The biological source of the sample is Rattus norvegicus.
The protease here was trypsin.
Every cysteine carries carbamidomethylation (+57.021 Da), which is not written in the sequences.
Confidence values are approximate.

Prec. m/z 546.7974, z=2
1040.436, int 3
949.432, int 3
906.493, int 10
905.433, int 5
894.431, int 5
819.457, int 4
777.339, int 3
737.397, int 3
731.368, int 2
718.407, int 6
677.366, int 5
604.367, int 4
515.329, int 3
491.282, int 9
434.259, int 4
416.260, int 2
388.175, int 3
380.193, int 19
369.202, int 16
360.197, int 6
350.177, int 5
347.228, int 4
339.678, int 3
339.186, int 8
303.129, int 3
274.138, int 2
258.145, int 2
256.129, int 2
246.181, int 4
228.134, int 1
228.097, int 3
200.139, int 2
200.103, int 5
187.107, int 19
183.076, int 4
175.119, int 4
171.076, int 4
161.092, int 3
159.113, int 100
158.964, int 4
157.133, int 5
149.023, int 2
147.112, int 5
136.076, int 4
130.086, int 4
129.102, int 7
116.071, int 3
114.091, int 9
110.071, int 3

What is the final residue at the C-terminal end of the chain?
K, lysine.

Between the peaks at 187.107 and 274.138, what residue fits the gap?
Observed 87.031, residue mass 87.032, matched to serine (S).

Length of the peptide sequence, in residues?
The peptide has 11 residues.

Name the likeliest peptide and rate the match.
SVSTNLGSTVK (confidence 99%)

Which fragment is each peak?
a(2) at 159.113; b(2) at 187.107; y(9) at 906.493; y(5) at 491.282; y(1)-H2O at 129.102; y(7) at 718.407; y(1) at 147.112; y(6) at 604.367; y(1)-NH3 at 130.086; y(8) at 819.457; y(3) at 347.228; y(4) at 434.259; y(2) at 246.181; internal STN at 303.129; b(3)-H2O at 256.129; internal NL-CO at 200.139; internal LGS at 258.145; b(3) at 274.138; internal NL at 228.134

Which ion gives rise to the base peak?
Ion: a(2). m/z: 159.113. Corresponds to the first 2 residues (SV), charge 1+, minus CO.

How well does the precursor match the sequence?
By calculation the m/z is 546.7984, which means an error of -1.8 ppm.

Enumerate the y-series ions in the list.
y1, y2, y3, y4, y5, y6, y7, y8 and y9.

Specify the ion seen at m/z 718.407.
m/z 718.407 is due to y(7), that is, the last 7 residues (NLGSTVK), charge 1+.